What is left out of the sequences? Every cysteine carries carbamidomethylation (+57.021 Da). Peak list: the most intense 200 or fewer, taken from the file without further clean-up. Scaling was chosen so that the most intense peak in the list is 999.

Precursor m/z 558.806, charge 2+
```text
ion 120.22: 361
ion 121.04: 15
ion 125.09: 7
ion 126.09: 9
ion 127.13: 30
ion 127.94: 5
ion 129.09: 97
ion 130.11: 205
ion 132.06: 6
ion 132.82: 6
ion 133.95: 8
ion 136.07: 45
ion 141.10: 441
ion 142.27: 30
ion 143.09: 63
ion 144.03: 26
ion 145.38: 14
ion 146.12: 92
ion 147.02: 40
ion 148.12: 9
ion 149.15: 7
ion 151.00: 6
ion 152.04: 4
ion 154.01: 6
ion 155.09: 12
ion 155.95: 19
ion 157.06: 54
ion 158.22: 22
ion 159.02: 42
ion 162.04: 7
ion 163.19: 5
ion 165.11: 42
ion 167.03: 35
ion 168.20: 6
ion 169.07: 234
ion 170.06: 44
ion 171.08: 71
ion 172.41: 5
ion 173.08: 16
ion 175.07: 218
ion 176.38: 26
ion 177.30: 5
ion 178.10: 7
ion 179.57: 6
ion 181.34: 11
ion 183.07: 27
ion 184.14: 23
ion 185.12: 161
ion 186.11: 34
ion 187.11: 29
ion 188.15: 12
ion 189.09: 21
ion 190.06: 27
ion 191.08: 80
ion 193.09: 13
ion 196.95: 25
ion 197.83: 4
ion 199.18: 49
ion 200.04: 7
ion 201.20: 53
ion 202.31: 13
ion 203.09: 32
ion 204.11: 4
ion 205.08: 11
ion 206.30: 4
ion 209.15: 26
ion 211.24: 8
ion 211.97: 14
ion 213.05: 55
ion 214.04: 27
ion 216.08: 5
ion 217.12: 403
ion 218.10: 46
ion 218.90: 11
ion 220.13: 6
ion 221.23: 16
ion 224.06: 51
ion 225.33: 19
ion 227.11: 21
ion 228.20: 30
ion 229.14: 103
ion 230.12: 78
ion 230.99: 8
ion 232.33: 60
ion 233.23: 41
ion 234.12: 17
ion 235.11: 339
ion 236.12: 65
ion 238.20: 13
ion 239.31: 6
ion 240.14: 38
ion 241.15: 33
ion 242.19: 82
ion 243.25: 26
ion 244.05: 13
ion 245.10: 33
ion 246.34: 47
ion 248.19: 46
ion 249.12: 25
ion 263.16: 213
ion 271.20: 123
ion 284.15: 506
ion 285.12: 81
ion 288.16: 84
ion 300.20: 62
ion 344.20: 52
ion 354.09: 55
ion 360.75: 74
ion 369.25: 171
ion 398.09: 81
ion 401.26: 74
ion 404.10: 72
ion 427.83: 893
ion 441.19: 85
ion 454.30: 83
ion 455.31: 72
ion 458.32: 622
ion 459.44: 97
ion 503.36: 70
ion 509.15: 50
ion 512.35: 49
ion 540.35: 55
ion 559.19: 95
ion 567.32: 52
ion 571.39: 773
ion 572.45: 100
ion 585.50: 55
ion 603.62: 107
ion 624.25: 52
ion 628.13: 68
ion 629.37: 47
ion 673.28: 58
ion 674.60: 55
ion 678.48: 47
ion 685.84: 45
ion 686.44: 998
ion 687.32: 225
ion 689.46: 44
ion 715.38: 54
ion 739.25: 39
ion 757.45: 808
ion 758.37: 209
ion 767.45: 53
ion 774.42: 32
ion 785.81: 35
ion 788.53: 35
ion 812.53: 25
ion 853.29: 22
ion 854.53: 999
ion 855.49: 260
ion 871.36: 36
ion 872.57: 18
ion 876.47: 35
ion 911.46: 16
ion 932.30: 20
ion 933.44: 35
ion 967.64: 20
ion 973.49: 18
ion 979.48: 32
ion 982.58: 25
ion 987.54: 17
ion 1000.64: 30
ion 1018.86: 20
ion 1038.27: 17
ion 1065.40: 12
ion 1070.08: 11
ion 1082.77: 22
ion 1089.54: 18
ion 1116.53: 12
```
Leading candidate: FDPADLGLLR (99%)
Mods: none
Calculated mass: 1115.5975 Da
Intensity explained: 49%
Bond coverage: 8 of 9
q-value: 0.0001
Taxon: Mycolicibacterium smegmatis
Peak annotations: y1 175.07, a2 235.11, b2-18 245.10, b2 263.16, y2-17 271.20, y2 288.16, y3 401.26, y8^2 427.83, y4 458.32, y4+i 459.44, y5 571.39, y5+i 572.45, y6 686.44, y6+i 687.32, y7 757.45, y7+i 758.37, y8 854.53, y8+i 855.49

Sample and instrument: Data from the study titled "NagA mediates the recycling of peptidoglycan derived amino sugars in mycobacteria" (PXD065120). The sample derives from Mycolicibacterium smegmatis. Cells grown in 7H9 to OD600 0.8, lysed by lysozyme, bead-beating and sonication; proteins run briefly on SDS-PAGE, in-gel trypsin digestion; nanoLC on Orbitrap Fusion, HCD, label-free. Recorded for this sample: material: whole cells; medium: Middlebrook 7H9; time: mid-exponential phase (OD600 0.8); genotype: nagA deletion mutant. Enzyme: trypsin. Analysis was carried out on Orbitrap Fusion. Expect fragment mass errors of up to 0.5 m/z.